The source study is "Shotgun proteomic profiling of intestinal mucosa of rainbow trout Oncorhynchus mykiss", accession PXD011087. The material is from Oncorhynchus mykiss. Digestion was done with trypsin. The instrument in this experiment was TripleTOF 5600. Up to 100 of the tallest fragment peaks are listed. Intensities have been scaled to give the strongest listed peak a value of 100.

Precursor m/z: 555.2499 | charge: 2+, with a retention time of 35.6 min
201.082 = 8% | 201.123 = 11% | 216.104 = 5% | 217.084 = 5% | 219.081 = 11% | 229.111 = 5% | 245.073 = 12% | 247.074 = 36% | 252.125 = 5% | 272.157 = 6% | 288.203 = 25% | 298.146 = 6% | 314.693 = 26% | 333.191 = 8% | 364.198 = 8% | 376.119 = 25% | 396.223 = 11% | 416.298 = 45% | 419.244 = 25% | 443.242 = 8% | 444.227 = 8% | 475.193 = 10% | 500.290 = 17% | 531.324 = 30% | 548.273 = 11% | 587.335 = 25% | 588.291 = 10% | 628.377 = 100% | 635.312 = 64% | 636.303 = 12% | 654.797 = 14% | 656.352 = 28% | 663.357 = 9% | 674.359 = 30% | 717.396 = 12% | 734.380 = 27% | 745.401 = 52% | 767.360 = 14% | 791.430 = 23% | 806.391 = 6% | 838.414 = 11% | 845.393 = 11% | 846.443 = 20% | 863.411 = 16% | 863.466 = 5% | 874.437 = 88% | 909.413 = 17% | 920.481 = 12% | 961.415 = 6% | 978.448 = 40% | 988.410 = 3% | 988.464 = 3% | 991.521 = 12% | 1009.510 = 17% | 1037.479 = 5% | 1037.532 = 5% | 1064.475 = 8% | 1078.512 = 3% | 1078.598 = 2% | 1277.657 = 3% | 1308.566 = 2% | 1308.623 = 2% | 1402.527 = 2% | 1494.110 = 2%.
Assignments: 635.312 -> y5, 978.448 -> y8, 247.074 -> b2, 734.380 -> y6, 376.119 -> b3, 219.081 -> a2, 444.227 -> y3-NH3, 333.191 -> y2, 443.242 -> y3-H2O, 961.415 -> y8-NH3
Top hit: MDEVSSQWK
How sure: very high
Modifications: none; Molecular formula: C47H72N12O17S; Calculated monoisotopic mass: 1108.4859 Da; Share of listed intensity explained: 21%; Bonds covered: 5 of 8; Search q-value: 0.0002; Observed mass: 1108.485 Da; Order not shown by the fragments: S5-Q7, W8-K9